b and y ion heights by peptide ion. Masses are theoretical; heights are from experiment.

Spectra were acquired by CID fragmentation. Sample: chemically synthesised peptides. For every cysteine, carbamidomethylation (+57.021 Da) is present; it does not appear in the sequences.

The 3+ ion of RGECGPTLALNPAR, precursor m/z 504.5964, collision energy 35
172.108 1 y3++
175.119 3 y1
229.130 3 y4++
246.156 2 y2
285.672 11 y5++
321.190 15 y6++
329.142 1 b6++
343.209 61 y3
377.732 10 y7++
379.666 8 b7++
436.208 49 b8++
457.252 98 y4
471.727 100 b9++
476.782 6 y9++
528.269 71 b10++
560.225 6 b5
570.336 89 y5
585.308 33 y11++
633.817 2 b12++
641.373 56 y6
669.335 5 b13++
678.340 1 y13++
754.457 6 y7
758.325 8 b7
871.409 11 b8
942.446 17 b9
1055.530 1 b10

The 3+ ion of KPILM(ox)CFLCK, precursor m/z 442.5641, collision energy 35
147.113 5 y1
210.617 1 y3++
226.155 7 b2
226.665 1 b4++
284.152 8 y4++
300.183 31 b5++
307.143 14 y2
339.239 11 b3
364.167 28 y5++
380.198 34 b6++
420.228 100 y3
437.685 3 y6++
452.323 25 b4
453.732 32 b7++
494.227 26 y7++
510.274 6 b8++
550.769 19 y8++
567.296 35 y4
590.290 33 b9++
599.359 23 b5
727.327 27 y5
759.389 9 b6
874.362 1 y6
906.458 2 b7

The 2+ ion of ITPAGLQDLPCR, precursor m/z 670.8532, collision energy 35
432.202 12 y3
545.286 4 y4
553.334 1 b6
563.787 100 y10++
614.311 3 y11++
660.313 2 y5
788.372 4 y6
796.420 2 b8
909.504 7 b9
958.477 3 y8
1126.567 6 y10

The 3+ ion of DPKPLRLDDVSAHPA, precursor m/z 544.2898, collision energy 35
187.108 11 y2
468.269 11 b8++
482.236 11 y5
525.783 11 b9++
645.844 100 y12++
707.420 6 b6
722.881 33 b13++

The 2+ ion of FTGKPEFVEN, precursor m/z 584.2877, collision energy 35
249.123 12 b2
262.103 15 y2
361.172 10 y3
431.719 1 y7++
434.240 12 b4
453.740 24 b8++
460.230 1 y8++
508.240 12 y4
510.753 17 y9++
518.261 100 b9++
531.293 5 b5
637.283 1 y5
660.335 9 b6
734.336 23 y6
807.404 21 b7
862.430 2 y7
906.472 79 b8
919.452 43 y8
1020.500 6 y9
1035.515 77 b9

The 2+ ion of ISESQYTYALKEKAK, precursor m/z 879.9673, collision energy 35
330.166 3 b3
346.245 12 y3
417.198 5 b4
475.287 29 y4
475.787 5 y8++
545.257 6 b5
603.382 38 y5
607.843 2 y10++
642.827 4 b11++
671.872 5 y11++
707.348 3 b12++
708.320 9 b6
715.388 83 y12++
716.466 38 y6
771.396 38 b13++
779.909 55 y13++
787.504 54 y7
806.914 93 b14++
809.368 8 b7
823.425 56 y14++
950.567 59 y8
972.431 8 b8
1043.468 12 b9
1051.615 100 y9
1156.552 13 b10
1214.678 93 y10
1284.647 6 b11
1342.737 17 y11
1413.690 27 b12
1429.769 18 y12
1541.785 21 b13
1558.811 5 y13
1612.822 5 b14
1645.843 1 y14

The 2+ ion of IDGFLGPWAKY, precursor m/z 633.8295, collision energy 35
182.081 3 y1
229.118 8 b2
286.140 7 b3
310.176 21 y2
381.213 13 y3
433.208 42 b4
519.774 5 y9++
543.293 5 b10++
546.292 26 b5
567.293 2 y4
577.287 6 y10++
603.314 10 b6
664.345 25 y5
721.367 100 y6
834.451 52 y7
886.446 10 b8
957.483 30 b9
981.519 5 y8
1038.541 33 y9
1085.578 14 b10
1153.568 8 y10